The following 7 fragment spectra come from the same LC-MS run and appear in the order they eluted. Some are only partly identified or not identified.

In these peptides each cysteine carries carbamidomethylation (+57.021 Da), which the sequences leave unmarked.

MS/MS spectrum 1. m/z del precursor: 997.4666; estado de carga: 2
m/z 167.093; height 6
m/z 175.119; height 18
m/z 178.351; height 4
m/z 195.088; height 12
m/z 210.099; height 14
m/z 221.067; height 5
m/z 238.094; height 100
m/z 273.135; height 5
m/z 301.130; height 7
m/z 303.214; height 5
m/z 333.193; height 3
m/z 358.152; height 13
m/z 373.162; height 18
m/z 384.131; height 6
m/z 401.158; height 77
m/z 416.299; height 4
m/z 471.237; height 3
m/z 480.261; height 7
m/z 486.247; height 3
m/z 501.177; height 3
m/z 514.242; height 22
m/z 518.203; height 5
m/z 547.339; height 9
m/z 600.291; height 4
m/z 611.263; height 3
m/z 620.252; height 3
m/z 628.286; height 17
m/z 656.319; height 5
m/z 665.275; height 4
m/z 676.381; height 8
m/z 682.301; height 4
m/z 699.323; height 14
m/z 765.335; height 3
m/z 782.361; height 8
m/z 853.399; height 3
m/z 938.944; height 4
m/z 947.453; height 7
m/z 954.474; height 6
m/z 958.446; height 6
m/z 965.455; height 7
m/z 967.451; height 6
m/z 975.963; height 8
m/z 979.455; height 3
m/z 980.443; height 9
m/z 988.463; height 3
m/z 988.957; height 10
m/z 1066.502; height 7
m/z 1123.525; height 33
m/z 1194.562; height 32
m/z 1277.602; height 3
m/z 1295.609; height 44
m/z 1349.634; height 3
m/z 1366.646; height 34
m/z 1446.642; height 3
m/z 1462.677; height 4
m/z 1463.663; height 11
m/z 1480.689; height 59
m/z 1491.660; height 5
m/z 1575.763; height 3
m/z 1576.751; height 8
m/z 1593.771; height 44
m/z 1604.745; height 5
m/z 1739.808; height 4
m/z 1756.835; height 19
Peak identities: 175.119 (y1) | 303.214 (y2) | 416.299 (y3) | 547.339 (y4) | 676.381 (y5) | 965.455 (y7) | 1066.502 (y8) | 1123.525 (y9) | 1194.562 (y10) | 1295.609 (y11) | 1366.646 (y12) | 1480.689 (y13) | 1593.771 (y14) | 1756.835 (y15) | 947.453 (y16++) | 238.094 (b2) | 401.158 (b3) | 514.242 (b4) | 628.286 (b5) | 699.323 (b6) | 1277.602 (y11-H2O) | 1462.677 (y13-H2O) | 1463.663 (y13-NH3) | 1575.763 (y14-H2O) | 1576.751 (y14-NH3) | 1739.808 (y15-NH3) | 938.944 (y16-NH3++) | 611.263 (b5-NH3) | 682.301 (b6-NH3) | 782.361 (b7-H2O) | 853.399 (b8-H2O) | 210.099 (a2) | 373.162 (a3) | 486.247 (a4) | 600.291 (a5) | 988.463 (p-H2O++) | 988.957 (p-NH3++) | 273.135 (int(HY-CO)) | 301.130 (int(HY))
Interpretation: [+43.0058]-GHYLNATAGTCEEMIKR, probability 45% or [+43.0058]-GHYLNATAGTCEEMLKR, probability 45%
The sequence fits with Ile and with Leu.

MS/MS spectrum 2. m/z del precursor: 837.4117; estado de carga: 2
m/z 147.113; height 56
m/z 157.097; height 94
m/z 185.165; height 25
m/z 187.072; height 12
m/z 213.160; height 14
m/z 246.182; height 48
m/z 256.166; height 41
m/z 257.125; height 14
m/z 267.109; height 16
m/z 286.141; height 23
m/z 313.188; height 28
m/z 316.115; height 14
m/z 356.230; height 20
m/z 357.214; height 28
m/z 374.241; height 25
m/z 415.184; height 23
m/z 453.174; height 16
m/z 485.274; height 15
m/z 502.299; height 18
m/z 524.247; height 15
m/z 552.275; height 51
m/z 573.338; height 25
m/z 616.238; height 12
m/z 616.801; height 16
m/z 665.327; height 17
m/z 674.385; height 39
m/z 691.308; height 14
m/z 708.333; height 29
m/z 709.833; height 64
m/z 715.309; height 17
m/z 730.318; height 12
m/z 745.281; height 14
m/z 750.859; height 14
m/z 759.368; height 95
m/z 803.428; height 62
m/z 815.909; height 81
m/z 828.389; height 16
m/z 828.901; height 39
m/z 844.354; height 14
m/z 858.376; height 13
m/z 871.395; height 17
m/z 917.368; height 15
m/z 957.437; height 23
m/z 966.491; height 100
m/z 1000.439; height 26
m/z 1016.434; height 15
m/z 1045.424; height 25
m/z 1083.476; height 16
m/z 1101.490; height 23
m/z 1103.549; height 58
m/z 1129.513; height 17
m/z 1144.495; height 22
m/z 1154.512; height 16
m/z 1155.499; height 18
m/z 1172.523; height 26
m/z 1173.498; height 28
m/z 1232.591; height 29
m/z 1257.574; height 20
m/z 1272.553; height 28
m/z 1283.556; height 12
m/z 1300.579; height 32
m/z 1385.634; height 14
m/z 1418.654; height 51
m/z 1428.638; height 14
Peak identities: 147.113 (y1) | 246.182 (y2) | 374.241 (y3) | 502.299 (y4) | 573.338 (y5) | 674.385 (y6) | 803.428 (y7) | 966.491 (y8) | 1103.549 (y9) | 552.275 (y9++) | 1232.591 (y10) | 616.801 (y10++) | 1418.654 (y12) | 709.833 (y12++) | 759.368 (y13++) | 157.097 (b1) | 256.166 (b2) | 313.188 (b3) | 708.333 (b6) | 871.395 (b7) | 1000.439 (b8) | 1101.490 (b9) | 1172.523 (b10) | 1300.579 (b11) | 1428.638 (b12) | 356.230 (y3-H2O) | 357.214 (y3-NH3) | 485.274 (y4-NH3) | 750.859 (y13-NH3++) | 1083.476 (b9-H2O) | 1154.512 (b10-H2O) | 1283.556 (b11-NH3) | 828.901 (p-NH3++) | 187.072 (int(GE)) | 257.125 (int(QQ)) | 267.109 (int(EH)) | 286.141 (int(VGE)) | 316.115 (int(GEE)) | 415.184 (int(VGEE)) | 453.174 (int(GEEH))
Interpretation: [+43.0058]-IVGEEHYETAQQVK, probability 55%

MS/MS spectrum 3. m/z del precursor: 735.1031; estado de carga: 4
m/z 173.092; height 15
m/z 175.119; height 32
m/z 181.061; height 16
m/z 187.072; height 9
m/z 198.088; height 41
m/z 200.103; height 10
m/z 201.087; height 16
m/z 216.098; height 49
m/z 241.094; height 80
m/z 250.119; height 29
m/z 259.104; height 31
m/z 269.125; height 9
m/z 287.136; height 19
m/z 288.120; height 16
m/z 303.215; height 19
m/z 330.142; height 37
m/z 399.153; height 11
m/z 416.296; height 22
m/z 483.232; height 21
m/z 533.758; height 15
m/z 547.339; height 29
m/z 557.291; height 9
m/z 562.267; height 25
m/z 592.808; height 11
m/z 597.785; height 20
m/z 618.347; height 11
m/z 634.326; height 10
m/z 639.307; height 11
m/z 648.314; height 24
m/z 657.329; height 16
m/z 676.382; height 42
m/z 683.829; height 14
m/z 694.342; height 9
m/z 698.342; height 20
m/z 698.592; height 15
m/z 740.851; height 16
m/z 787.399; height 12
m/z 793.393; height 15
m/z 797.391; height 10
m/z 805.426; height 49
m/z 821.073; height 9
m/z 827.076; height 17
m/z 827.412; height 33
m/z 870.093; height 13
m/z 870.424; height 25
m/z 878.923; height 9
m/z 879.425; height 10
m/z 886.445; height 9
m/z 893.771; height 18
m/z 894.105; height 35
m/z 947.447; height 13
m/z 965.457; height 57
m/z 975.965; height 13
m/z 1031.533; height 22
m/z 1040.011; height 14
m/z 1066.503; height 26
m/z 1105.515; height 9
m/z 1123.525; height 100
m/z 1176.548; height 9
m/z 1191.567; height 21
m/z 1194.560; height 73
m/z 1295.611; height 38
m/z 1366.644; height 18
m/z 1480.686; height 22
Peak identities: 175.119 (y1) | 303.215 (y2) | 416.296 (y3) | 547.339 (y4) | 676.382 (y5) | 805.426 (y6) | 965.457 (y7) | 483.232 (y7++) | 1066.503 (y8) | 533.758 (y8++) | 1123.525 (y9) | 562.267 (y9++) | 1194.560 (y10) | 597.785 (y10++) | 1295.611 (y11) | 648.314 (y11++) | 1366.644 (y12) | 683.829 (y12++) | 1480.686 (y13) | 740.851 (y13++) | 797.391 (y14++) | 878.923 (y15++) | 947.447 (y16++) | 975.965 (y17++) | 216.098 (b2) | 287.136 (b3) | 1105.515 (y9-H2O) | 1176.548 (y10-H2O) | 639.307 (y11-H2O++) | 198.088 (b2-H2O) | 269.125 (b3-H2O) | 399.153 (b4-NH3) | 173.092 (int(AT)) | 187.072 (int(GE)) | 200.103 (int(QA)) | 201.087 (int(AE)) | 288.120 (int(ETG)) | 879.425 (y15++ M+1)
Interpretation: SQAETGEIK[+43.0058]GHYLNATAGTCEEMIKR, probability 30% or [+43.0058]-SQAETGEIKGHYLNATAGTCEEMIKR, probability 30% or [+43.0058]-SQAETGEIKGHYLNATAGTCEEMLKR, probability 30%

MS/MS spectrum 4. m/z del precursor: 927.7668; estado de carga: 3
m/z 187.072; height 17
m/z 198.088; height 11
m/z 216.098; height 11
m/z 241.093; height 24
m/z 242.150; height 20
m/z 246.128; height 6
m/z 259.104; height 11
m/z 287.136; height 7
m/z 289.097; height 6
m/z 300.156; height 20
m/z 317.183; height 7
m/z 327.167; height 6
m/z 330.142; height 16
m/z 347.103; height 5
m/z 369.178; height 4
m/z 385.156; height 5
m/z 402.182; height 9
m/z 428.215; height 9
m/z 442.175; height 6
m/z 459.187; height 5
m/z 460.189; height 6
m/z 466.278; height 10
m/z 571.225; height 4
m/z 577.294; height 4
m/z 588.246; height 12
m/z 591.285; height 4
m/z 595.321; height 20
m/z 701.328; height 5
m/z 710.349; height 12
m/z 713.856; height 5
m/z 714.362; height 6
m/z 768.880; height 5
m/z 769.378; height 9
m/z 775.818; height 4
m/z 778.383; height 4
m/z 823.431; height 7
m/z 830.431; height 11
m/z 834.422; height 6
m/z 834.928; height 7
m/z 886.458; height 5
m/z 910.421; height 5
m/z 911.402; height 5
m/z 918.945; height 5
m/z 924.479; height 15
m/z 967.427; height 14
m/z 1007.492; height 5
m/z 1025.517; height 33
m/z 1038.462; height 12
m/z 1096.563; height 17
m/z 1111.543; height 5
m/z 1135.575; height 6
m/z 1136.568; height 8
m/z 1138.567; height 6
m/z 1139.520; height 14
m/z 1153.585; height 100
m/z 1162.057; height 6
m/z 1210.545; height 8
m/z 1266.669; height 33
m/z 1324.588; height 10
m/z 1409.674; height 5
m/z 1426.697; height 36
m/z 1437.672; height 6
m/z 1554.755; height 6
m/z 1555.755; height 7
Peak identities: 967.427 (y8) | 1038.462 (y9) | 1139.520 (y10) | 1210.545 (y11) | 1324.588 (y12) | 1437.672 (y13) | 1111.543 (y20++) | 1162.057 (y21++) | 259.104 (b2) | 330.142 (b3) | 459.187 (b4) | 591.285 (b11++) | 241.093 (b2-H2O)
Interpretation: [+43.0058]-SQAETGEIKGHYLNATAGTCEEMIK, probability 20% or [+43.0058]-SQAETGEIKGHYLNATAGTCEEMLK, probability 20%
The sequence fits with Ile and with Leu.

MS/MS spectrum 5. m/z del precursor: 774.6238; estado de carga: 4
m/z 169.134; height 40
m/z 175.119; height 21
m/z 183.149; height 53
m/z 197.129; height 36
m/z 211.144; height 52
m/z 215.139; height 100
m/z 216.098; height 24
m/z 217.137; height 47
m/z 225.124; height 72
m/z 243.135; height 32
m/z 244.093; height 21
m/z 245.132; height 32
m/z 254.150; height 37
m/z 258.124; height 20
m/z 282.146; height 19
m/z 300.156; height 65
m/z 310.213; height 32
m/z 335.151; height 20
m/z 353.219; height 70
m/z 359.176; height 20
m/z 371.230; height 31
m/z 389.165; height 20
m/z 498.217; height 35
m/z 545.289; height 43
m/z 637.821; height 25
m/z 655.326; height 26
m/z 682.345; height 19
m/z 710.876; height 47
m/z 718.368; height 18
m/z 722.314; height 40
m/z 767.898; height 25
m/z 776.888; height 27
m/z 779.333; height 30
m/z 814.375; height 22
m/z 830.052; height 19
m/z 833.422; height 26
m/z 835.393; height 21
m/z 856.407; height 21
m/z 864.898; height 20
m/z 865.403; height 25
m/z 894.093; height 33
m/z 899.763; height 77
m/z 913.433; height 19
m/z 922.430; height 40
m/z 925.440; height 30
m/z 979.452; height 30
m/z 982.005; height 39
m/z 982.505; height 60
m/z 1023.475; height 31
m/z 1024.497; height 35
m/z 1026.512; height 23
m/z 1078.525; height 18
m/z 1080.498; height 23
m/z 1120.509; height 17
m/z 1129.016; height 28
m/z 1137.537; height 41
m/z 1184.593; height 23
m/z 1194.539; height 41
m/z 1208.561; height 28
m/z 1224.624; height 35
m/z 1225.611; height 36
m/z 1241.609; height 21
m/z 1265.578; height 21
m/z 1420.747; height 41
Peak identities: nothing assigned
Interpretation: no confident match

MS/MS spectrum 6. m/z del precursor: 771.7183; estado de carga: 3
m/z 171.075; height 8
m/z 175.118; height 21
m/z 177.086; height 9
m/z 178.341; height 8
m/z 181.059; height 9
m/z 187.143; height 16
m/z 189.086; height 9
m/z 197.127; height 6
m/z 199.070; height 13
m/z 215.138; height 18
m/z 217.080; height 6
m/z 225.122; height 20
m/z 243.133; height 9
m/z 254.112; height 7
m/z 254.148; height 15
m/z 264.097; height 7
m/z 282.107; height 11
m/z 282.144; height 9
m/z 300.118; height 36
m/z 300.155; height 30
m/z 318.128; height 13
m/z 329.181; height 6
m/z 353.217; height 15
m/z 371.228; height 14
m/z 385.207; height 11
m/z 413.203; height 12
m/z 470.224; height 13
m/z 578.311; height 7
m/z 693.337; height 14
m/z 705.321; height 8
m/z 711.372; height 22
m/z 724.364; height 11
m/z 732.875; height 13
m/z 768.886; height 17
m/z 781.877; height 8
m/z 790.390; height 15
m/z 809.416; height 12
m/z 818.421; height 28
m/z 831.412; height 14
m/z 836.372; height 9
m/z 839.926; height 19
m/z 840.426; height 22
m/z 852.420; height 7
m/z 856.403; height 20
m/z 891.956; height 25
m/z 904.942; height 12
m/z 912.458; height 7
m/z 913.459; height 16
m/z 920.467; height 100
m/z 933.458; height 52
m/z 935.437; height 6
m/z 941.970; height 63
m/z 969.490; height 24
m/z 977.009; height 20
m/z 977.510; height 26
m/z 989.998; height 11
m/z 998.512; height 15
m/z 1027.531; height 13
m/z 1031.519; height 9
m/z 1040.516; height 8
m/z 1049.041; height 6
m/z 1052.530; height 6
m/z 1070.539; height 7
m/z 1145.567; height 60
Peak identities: 175.118 (y1) | 852.420 (y6) | 732.875 (y11++) | 790.390 (y12++) | 839.926 (y13++) | 913.459 (y14++) | 941.970 (y15++) | 998.512 (y16++) | 1049.041 (y17++) | 217.080 (b2) | 318.128 (b3) | 724.364 (y11-NH3++) | 781.877 (y12-NH3++) | 831.412 (y13-NH3++) | 904.942 (y14-NH3++) | 933.458 (y15-NH3++) | 989.998 (y16-NH3++) | 1040.516 (y17-NH3++) | 199.070 (b2-H2O) | 300.118 (b3-H2O) | 413.203 (b4-H2O) | 470.224 (b5-H2O) | 189.086 (a2) | 840.426 (y13++ M+1)
Interpretation: ESTLGFVDLLRDDYVEK[+43.0058]DR, probability 65%

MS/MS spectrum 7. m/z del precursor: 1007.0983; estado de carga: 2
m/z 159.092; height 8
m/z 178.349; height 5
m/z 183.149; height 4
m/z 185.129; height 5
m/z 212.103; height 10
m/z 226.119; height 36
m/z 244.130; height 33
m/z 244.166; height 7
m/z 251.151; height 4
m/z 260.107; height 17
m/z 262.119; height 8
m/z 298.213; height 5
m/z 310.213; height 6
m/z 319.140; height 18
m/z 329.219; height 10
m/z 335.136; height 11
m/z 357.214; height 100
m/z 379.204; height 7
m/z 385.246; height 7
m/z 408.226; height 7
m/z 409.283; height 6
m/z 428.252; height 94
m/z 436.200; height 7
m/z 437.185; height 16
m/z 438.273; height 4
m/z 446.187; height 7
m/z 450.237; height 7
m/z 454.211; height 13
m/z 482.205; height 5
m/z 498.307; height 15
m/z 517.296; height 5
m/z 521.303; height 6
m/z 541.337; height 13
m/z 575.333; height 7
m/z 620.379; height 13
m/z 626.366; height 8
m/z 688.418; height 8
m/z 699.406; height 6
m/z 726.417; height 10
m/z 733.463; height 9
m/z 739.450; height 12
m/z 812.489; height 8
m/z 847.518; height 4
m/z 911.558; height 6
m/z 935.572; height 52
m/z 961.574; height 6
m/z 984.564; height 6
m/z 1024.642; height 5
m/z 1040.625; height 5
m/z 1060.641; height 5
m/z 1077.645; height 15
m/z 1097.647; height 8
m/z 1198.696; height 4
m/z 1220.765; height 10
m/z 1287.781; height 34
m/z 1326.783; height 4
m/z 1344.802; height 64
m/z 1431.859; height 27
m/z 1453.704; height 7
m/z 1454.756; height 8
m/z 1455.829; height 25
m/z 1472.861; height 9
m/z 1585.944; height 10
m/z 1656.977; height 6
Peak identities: 498.307 (y4) | 626.366 (y5) | 739.450 (y6) | 935.572 (y8) | 1077.645 (y10) | 1287.781 (y12) | 1344.802 (y13) | 1472.861 (y14) | 1585.944 (y15) | 1656.977 (y16) | 244.130 (b2) | 357.214 (b3) | 428.252 (b4) | 541.337 (b5) | 726.417 (b7) | 1326.783 (y13-H2O) | 1455.829 (y14-NH3) | 226.119 (b2-H2O) | 329.219 (a3) | 185.129 (int(LA)) | 251.151 (int(HL)) | 298.213 (int(LLA)) | 310.213 (int(PVL)) | 438.273 (int(PVLQ)) | 575.333 (int(PVLQH)) | 688.418 (int(PVLQHL))
Interpretation: [+43.0058]-SLLALQGPLAAPVLQHLTK, probability 90%

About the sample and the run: Material from Arabidopsis thaliana was analysed. Label-free proteomics of Arabidopsis seedlings overexpressing AtYchF1 or AtRPS7 in their respective knockdown mutant backgrounds. Lines expressing interaction-deficient mutant forms are included to assess the functional significance of the YchF1–RPS7 interaction, with Columbia wild type as a control. The digestion used trypsin. Instrument = Orbitrap Fusion Lumos; fragmentation = HCD.